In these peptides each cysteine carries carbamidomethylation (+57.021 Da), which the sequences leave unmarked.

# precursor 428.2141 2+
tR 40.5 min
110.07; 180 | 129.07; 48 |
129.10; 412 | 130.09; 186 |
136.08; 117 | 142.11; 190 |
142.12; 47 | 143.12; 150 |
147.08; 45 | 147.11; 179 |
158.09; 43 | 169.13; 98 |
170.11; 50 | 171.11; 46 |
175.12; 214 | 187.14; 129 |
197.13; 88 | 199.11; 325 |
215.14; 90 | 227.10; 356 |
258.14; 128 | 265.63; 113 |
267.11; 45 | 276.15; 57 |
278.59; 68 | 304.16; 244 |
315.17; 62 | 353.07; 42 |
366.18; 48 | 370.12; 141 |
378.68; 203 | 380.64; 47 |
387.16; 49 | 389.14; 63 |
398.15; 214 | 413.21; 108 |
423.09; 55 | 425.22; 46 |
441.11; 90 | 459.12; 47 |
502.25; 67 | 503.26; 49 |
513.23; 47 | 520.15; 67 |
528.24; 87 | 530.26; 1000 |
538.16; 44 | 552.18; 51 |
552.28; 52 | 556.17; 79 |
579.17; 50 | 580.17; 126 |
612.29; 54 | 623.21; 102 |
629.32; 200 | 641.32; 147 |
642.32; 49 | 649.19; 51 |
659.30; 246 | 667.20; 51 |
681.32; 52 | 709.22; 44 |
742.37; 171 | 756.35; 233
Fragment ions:
  158.09 y1-NH3
  169.13 a2
  175.12 y1
  197.13 b2
  265.63 y4²⁺
  304.16 y2
  378.68 y6²⁺
  513.23 y4-NH3
  530.26 y4
  659.30 y5
  756.35 y6
Suggested sequence: VPEPEER
Estimated confidence: very strong, 99%
Other possibilities: none
Modifications: none
Calculated monoisotopic mass: 854.4134 Da
Mass error: +0.3 ppm
Matched intensity: 32%
Backbone bonds with an ion: 5 of 6
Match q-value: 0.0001
Protein: IQ motif containing GTPase activating protein 3 (Iqgap3, F8VQ29)
Position in protein: 1257-1263
Species: Mus musculus
Observed mass: 854.414 Da

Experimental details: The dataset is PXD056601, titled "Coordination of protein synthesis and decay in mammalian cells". Species: Mus musculus. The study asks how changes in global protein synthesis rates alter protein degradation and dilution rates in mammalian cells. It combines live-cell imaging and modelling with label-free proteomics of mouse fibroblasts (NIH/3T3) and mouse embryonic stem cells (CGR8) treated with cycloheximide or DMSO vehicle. Protease for the digest: trypsin. Fragmentation: HCD; instrument: Orbitrap Exploris 480.